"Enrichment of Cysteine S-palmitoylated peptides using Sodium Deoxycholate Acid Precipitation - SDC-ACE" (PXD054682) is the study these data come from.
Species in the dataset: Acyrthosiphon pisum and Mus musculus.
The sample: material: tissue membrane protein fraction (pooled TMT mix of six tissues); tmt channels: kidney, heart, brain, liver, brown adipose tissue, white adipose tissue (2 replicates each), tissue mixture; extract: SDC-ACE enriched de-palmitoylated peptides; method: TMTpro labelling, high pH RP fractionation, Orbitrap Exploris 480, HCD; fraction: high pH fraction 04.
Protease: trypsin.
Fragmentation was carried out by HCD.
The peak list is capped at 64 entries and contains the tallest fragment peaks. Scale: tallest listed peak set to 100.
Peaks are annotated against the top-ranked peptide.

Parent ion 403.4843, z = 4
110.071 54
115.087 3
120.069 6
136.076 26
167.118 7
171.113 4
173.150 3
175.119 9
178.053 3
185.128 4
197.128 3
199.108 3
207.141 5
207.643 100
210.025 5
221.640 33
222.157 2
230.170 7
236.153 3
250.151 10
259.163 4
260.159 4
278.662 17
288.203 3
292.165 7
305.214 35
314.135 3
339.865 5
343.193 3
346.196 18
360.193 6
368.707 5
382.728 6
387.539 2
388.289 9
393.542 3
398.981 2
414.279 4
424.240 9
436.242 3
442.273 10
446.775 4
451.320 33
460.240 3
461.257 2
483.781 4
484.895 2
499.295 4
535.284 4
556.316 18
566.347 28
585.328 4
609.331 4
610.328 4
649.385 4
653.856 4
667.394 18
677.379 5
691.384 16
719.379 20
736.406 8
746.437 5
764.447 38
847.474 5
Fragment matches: 110.071 is imm(H), 136.076 is imm(Y), 305.214 is tag ion, 314.135 is int PTD, 382.728 is y4^2, 387.539 is b8^3, 398.981 is precursor-H2O^4, 424.240 is b5^2, 451.320 is y1, 566.347 is y2, 649.385 is y3-H2O, 667.394 is y3, 746.437 is y4-H2O, 764.447 is y4, 847.474 is b5
Peptide call: HGGYK[TMTpro]PTDK[TMTpro], 0.98
Mods: a TMTpro tag on K5 and a TMTpro tag on K9 | Formula: C60[13C]14H117N15[15N]4O20 | Source protein: Creatine kinase M-type (Ckm, P07310) | Position in protein: 97-105 | Protein's organism: Mus musculus | Precursor neutral mass: 1609.908 Da | Residues whose order the peaks leave open: H1-K5